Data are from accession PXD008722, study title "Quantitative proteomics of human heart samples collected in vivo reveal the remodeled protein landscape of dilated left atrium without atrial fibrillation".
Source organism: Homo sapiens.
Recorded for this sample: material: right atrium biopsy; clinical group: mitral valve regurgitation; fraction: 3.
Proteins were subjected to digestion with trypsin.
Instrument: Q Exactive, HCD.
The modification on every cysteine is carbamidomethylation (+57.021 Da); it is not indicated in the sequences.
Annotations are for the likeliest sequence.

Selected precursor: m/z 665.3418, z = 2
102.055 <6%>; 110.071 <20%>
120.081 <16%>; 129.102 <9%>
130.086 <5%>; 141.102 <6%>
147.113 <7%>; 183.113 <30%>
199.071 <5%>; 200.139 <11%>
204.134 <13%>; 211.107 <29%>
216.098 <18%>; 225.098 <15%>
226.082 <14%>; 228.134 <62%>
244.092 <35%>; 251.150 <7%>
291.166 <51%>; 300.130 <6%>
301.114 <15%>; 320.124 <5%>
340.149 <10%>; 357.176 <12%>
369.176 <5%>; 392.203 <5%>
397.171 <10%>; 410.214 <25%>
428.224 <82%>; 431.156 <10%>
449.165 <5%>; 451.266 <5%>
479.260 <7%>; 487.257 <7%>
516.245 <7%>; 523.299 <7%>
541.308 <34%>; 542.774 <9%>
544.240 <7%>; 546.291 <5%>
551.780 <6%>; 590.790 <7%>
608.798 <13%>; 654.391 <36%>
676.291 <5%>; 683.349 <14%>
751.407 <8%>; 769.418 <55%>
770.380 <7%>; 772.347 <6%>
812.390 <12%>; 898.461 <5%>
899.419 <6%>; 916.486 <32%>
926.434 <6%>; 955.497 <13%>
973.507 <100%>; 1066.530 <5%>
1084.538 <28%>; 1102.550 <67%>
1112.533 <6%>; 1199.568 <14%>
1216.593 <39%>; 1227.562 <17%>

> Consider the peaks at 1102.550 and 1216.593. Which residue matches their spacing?
Measured gap 114.043 versus residue mass 114.043: a match to asparagine (N).

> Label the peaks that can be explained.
{"973.507": "y9+", "428.224": "y4+", "1102.550": "y10+", "228.134": "b2+", "769.418": "y7+", "291.166": "y3+", "1216.593": "y11+", "654.391": "y6+", "244.092": "int. NE", "541.308": "y5+", "916.486": "y8+", "211.107": "b2-NH3+", "1084.538": "y10-H2O+", "410.214": "y4-H2O+", "110.071": "Imm-H", "216.098": "int. NE-CO", "120.081": "Imm-F", "301.114": "int. NEG", "225.098": "int. HS", "226.082": "int. NE-H2O", "1199.568": "y11-NH3+", "204.134": "y2+", "608.798": "y11++", "955.497": "y9-H2O+", "357.176": "b3+", "200.139": "a2+", "340.149": "b3-NH3+", "397.171": "b4-NH3+", "542.774": "y10-H2O++", "129.102": "y1-H2O+", "751.407": "y7-H2O+", "544.240": "b5-NH3+", "523.299": "y5-H2O+", "147.113": "y1+", "487.257": "y9++", "479.260": "int. DLLH", "251.150": "int. LH", "102.055": "Imm-E", "551.780": "y10++", "772.347": "b7-NH3+", "320.124": "int. GFD", "449.165": "int. EGFD", "130.086": "y1-NH3+", "676.291": "b6+", "451.266": "int. LLHS"}

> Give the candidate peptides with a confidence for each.
- INEGFDLLHSGK: 99%

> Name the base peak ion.
m/z 973.507 is identified as y9+, representing the last 9 residues (GFDLLHSGK), charge 1+.

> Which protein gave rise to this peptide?
Alcohol dehydrogenase 1A (ADH1A, P07327), residues 356 to 367; it is shared, with other genes numbering 1.